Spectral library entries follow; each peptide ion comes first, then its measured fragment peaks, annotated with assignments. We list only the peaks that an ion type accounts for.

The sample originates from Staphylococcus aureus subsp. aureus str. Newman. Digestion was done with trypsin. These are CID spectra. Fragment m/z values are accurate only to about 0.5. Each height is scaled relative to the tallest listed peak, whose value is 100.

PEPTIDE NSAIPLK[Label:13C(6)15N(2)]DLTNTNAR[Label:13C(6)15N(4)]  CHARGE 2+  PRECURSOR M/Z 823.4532
273.1 11 b3
386.3 4 b4
525.8 9 y9++
585.4 3 y5
631.0 65 y11++
686.6 11 y6
687.6 13 y12++
799.7 11 y7
847.7 4 b8
914.6 24 y8
915.6 5 y8 iso1
960.7 3 b9
1032.9 2 y9-H2O
1050.8 9 y9
1163.9 5 y10
1242.9 5 y11-H2O
1244.0 3 y11-H2O iso1
1259.9 18 b12-NH3
1260.9 100 y11
1261.9 19 y11 iso1
1374.0 2 y12
Match probability: 99%

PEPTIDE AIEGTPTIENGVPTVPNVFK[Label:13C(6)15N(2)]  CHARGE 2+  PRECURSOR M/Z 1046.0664
612.5 36 y5
711.6 5 y6
810.5 15 y15++
909.6 100 y8
1065.6 10 y10 or b11-H2O
1164.8 27 b12-H2O
1179.8 9 y11
1182.7 13 b12
1308.9 17 y12
1461.9 14 b15-H2O
1479.8 15 b15
1620.1 26 y15
1790.1 5 b18
Match probability: 99%

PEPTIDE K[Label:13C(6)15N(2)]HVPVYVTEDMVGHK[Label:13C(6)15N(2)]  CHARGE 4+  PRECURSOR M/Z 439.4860
285.2 14 b5++
349.2 19 y3
355.3 11 b3-H2O
366.7 19 b6++
373.2 16 b3
412.4 6 y7++
416.2 14 b7++
448.3 12 y4
461.6 32 y12+++
462.8 51 y8++
512.3 56 y9++
531.5 7 b9++
569.4 13 b5
588.9 52 b10++
594.0 100 y10++
643.5 10 y11++
654.4 24 b11++
691.7 8 y12++
694.5 6 y6
924.5 6 y8
Match probability: 99%

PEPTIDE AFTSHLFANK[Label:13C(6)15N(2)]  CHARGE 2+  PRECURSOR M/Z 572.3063
369.2 7 y6++
463.3 43 y8++
487.3 15 y4
544.4 11 b5
563.1 100 precursor-H2O++
600.4 13 y5
657.4 14 b6
737.4 15 y6
804.5 12 b7
824.6 23 y7
875.4 11 b8
925.6 30 y8
989.6 9 b9
990.6 7 b9 iso1
Match probability: 99%

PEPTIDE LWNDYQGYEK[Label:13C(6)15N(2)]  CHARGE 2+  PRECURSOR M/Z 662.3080
272.2 6 a2
284.2 3 y2
300.2 20 b2
414.4 3 b3
504.4 14 y4
529.4 6 b4
530.4 3 b4 iso1
606.1 22 y9++
614.4 9 y5-H2O
632.5 10 y5
653.7 20 precursor-H2O++
692.5 4 b5
795.5 17 y6
796.6 4 y6 iso1
803.5 3 b6-NH3
820.4 4 b6
910.5 20 y7
911.5 6 y7 iso1
1024.5 100 y8
1025.6 34 y8 iso1
1040.6 2 b8
1210.7 2 y9
Match probability: 99%